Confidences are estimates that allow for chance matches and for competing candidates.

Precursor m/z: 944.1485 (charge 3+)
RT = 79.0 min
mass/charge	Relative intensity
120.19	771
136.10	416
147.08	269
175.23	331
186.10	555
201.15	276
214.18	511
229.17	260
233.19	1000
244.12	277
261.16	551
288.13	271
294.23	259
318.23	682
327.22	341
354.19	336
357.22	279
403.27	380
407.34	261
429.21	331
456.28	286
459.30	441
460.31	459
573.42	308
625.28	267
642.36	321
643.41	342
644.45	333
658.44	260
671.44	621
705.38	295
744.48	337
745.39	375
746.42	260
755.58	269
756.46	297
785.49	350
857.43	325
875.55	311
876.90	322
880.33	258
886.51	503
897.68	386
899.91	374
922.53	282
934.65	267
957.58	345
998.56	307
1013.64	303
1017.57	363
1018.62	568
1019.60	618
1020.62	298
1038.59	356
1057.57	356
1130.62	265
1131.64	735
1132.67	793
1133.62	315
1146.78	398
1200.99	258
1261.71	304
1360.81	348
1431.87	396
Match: LFGIDTASIDYGQSTDFITHQILFK
Chance of being right: 99%
Formula: C131H196N30O40; Calculated monoisotopic mass: 2829.4225 Da; Precursor mass error: +0.4 ppm; Backbone bonds with an ion: 13 of 24; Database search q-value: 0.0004; Measured neutral mass: 2829.424 Da; Order not shown by the fragments: L1-F2, D5-A7, I9-D10, Y11-T15, F17-I18, H20-I22
Interpreted peaks: 233.19 -> a(2), 120.19 -> imm F, 318.23 -> b(3), 261.16 -> b(2), 886.51 -> y(7), 136.10 -> imm Y, 1146.78 -> y(9), 899.91 -> y(15)^2+, 785.49 -> y(6), 857.43 -> y(23)^3+, 1261.71 -> y(10), 1013.64 -> y(17)^2+, 705.38 -> y(18)^3+, 244.12 -> b(2)-17, 147.08 -> y(1), 407.34 -> y(3), 294.23 -> y(2), 1200.99 -> y(21)^2+

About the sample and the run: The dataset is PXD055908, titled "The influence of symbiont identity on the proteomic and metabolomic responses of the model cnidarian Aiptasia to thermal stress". The sample is from Exaiptasia diaphana. Conditions of this sample: material: host tissue fraction (symbionts removed). The digest was prepared with trypsin. How were the spectra acquired? On Orbitrap Fusion Lumos, using HCD. Expect fragment mass errors of up to 0.5 m/z.